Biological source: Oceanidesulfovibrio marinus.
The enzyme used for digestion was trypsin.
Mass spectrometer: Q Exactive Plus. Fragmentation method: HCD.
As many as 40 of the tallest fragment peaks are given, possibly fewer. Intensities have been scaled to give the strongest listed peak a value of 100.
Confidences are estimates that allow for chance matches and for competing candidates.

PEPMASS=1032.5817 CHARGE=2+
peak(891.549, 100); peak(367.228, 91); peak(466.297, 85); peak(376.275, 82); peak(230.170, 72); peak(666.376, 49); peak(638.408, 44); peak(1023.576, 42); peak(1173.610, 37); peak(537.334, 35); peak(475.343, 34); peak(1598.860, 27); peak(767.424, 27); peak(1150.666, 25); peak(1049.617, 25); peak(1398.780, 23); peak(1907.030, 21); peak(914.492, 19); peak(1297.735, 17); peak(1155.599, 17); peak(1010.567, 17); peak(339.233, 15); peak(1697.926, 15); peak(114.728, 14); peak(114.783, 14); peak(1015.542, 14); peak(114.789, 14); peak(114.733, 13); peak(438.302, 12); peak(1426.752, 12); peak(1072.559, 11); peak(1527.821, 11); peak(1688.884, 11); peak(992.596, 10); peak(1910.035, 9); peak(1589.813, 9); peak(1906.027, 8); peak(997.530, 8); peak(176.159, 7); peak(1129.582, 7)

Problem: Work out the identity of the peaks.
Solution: y1 376.275; y2 475.343; y3 638.408; y6 891.549; y7 992.596; y8 1049.617; y9 1150.666; y10 1297.735; y11 1398.780; y12 1527.821; y13 1598.860; y14 1697.926; b1 367.228; b2 466.297; b3 537.334; b4 666.376; b5 767.424; b6 914.492; b7 1015.542; b8 1072.559; b9 1173.610; b12 1426.752; b13 1589.813; b14 1688.884; b7-H2O 997.530; b9-H2O 1155.599; a1 339.233; a2 438.302; precursor-H2O²⁺ 1023.576; cleaved tag 230.170

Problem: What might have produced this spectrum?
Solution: [TMT6plex]-HVAETFTGTPGVYVK[TMT6plex] - very strong

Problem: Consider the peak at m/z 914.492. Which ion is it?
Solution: You are looking at b6 at m/z 914.492, which corresponds to the first 6 residues (HVAETF), charge 1+.

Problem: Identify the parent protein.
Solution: ATP synthase subunit beta (atpD, A0A6P1ZNR4), residues 413 to 427.

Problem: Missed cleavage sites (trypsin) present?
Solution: Count: 0.